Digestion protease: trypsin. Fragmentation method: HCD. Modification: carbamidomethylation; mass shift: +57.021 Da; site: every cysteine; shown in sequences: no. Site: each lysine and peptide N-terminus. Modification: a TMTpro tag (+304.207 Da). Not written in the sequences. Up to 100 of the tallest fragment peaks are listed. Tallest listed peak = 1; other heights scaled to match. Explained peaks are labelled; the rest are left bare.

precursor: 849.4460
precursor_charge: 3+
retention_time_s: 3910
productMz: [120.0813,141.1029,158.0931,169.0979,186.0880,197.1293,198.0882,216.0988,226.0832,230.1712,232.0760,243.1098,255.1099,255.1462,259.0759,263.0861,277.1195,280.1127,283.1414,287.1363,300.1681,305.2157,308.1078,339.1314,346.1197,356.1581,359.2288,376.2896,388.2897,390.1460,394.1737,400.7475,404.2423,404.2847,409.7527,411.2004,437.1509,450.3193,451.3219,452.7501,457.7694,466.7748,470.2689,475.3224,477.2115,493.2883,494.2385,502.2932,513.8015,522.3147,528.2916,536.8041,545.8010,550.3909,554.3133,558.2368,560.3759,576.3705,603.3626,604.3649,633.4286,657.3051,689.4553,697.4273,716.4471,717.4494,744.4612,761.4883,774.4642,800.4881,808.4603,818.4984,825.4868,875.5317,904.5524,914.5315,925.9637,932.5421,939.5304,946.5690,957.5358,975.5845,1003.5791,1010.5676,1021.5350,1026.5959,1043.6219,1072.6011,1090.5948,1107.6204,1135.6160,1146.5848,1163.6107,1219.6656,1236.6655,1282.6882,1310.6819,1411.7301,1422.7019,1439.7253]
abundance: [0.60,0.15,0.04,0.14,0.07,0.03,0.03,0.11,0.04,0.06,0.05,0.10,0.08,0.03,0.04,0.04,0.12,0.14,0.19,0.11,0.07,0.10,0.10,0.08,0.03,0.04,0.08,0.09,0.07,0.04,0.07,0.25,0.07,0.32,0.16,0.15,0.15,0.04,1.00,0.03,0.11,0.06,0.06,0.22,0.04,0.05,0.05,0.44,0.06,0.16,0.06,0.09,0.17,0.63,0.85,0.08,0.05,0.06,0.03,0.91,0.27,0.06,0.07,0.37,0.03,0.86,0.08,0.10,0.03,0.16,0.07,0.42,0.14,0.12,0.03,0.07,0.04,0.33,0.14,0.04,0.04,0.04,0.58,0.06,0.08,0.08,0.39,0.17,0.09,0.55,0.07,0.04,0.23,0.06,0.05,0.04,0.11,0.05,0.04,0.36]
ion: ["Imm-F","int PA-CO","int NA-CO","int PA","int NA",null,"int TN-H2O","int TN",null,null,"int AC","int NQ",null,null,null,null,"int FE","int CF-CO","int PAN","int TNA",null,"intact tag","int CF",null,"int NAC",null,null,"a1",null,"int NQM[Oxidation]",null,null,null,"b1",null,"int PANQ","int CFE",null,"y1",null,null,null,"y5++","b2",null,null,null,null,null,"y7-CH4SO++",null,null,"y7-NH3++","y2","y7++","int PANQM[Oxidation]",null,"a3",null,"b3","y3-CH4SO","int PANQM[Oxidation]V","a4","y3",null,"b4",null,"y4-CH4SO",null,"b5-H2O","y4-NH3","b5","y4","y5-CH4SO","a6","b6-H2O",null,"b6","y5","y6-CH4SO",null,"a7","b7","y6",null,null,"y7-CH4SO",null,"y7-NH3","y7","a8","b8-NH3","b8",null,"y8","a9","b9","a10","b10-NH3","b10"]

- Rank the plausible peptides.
  VAEITNACFEPANQM[Oxidation]VK
Probability correct: 99%